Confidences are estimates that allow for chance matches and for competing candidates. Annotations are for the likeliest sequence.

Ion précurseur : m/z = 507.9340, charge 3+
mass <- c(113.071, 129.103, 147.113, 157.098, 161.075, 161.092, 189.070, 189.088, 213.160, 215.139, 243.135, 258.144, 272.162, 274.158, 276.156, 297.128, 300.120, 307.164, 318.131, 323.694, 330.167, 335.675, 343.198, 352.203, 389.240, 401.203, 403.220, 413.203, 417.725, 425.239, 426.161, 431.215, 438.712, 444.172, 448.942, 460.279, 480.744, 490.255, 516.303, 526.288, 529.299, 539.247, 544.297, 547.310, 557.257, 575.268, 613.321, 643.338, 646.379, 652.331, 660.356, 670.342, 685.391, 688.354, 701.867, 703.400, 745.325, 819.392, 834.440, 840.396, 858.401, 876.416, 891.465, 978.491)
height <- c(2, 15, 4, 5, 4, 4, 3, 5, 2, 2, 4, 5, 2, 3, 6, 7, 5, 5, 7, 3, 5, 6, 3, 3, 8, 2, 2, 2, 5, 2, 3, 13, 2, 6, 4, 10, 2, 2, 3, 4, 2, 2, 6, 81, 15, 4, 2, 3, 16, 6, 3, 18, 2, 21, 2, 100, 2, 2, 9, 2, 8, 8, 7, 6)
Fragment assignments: 147.11 (y1 +K), 276.16 (y2 +E), 389.24 (y3 +L), 460.28 (y4 +A), 547.31 (y5 +S), 274.16 (y5^2+), 646.38 (y6 +V), 323.69 (y6^2+), 703.40 (y7 +G), 352.20 (y7^2+), 834.44 (y8 +M), 417.73 (y8^2+), 891.47 (y9 +G), 978.49 (y10 +S), 189.09 (b2 +TS), 318.13 (b3 +E), 431.22 (b4 +L), 544.30 (b5 +L), 688.35 (b7 +SG), 819.39 (b8 +M), 876.42 (b9 +G), 129.10 (y1-18), 258.14 (y2-18), 529.30 (y5-18), 685.39 (y7-18), 343.20 (y7-18^2+), 480.74 (y10-18^2+), 701.87 (y14-18^2+), 300.12 (b3-18), 413.20 (b4-18), 526.29 (b5-18), 613.32 (b6-18), 670.34 (b7-18), 858.40 (b9-18), 161.09 (a2), 403.22 (a4), 516.30 (a5), 660.36 (a7), 157.10 (int. GV), 161.08 (int. GM-28), 189.07 (int. GM), 215.14 (int. EL-28), 243.14 (int. EL), 272.16 (int. SAL), 330.17 (int. SEL), 401.20 (int. SALE)
Leading candidate: TSELLSGMGVSALEK (99%)
Modified residues: none | Elemental formula: C64H112N16O24S | Precursor mass error: +3.0 ppm | Matched intensity: 85% | Backbone bonds with an ion: 13 of 14 | From protein: S-phase kinase-associated protein 2 (SKP2, Q13309) | Position in protein: 29-43 | Taxon: Homo sapiens | Measured neutral mass: 1520.780 Da | Order not fixed by the main ion series: T1-S2

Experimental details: The sample was obtained from Homo sapiens. Peptides were generated by digestion with trypsin. Tandem mass spectra were obtained by HCD.